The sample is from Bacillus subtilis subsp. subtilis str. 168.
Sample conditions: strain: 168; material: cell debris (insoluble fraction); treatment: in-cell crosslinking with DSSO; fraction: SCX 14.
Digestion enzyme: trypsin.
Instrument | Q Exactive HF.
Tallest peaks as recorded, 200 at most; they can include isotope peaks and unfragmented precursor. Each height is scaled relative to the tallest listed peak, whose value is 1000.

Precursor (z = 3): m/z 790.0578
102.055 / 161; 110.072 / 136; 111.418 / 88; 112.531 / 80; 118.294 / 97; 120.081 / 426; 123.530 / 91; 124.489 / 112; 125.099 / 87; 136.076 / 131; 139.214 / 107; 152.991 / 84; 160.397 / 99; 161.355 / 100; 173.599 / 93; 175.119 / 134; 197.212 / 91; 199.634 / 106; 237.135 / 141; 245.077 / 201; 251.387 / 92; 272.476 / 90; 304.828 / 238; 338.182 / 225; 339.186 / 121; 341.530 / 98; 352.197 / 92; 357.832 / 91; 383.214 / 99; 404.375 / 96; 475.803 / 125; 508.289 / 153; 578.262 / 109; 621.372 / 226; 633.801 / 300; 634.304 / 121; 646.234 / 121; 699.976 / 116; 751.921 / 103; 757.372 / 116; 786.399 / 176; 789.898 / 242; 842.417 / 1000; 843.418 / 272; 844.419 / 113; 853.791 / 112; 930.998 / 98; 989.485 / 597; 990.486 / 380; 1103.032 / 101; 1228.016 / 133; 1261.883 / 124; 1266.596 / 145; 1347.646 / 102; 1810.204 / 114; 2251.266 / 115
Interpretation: HVTVALSGEGADELFGGYNIYR (fairly high, 90%)
Modified residues: none
Elemental formula: C106H158N28O34
Monoisotopic mass: 2367.1495 Da
Intensity explained: 54%
Backbone bonds with an ion: 9 of 21
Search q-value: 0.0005
Protein: Asparagine synthetase [glutamine-hydrolyzing] 1 (asnB, P54420)
Protein positions: 355-376
Residues whose order the peaks leave open: H1-V2, V4-A5, S7-G8, E9-E13, G16-Y21
Annotated peaks: 175.119 -> y1; 842.417 -> y7; 989.485 -> y8; 237.135 -> b2; 338.182 -> b3; 508.289 -> b5; 621.372 -> b6; 383.214 -> b8²⁺; 1266.596 -> b13; 633.801 -> b13²⁺; 245.077 -> internal DE; 102.055 -> immonium E; 110.072 -> immonium H; 120.081 -> immonium F; 136.076 -> immonium Y; 634.304 -> b13²⁺+i; 843.418 -> y7+i; 844.419 -> y7+2i; 990.486 -> y8+i